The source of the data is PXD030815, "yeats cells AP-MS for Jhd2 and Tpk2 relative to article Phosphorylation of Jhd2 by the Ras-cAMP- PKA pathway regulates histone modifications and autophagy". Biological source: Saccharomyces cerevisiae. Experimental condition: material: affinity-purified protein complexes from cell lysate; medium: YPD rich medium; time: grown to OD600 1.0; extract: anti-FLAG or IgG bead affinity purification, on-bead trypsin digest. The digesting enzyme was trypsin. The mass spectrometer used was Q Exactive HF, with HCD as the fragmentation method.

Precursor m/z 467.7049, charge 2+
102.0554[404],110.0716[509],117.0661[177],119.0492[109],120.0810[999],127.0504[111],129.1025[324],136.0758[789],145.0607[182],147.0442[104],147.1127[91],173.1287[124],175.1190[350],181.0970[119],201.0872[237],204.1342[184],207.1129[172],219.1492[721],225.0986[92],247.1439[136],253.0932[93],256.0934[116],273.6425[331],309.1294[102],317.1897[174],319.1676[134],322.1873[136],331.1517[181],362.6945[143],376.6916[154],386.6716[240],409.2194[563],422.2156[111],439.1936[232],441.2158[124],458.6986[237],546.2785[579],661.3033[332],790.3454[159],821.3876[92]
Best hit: GSEDHSFR
Probability: 0.99
PTMs: none
Intensity explained: 57%
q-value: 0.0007
Specificity: one end was not made by the enzyme
Peak identities: 120.0810 (imm F) | 546.2785 (y4) | 409.2194 (y3) | 110.0716 (imm H) | 102.0554 (imm E) | 175.1190 (y1) | 661.3033 (y5) | 273.6425 (y4++) | 386.6716 (y6-H2O++) | 458.6986 (p-H2O++) | 439.1936 (y7++) | 145.0607 (b2) | 117.0661 (a2) | 790.3454 (y6) | 322.1873 (y2) | 256.0934 (b3-H2O) | 127.0504 (b2-H2O) | 253.0932 (internal DH) | 225.0986 (internal HS)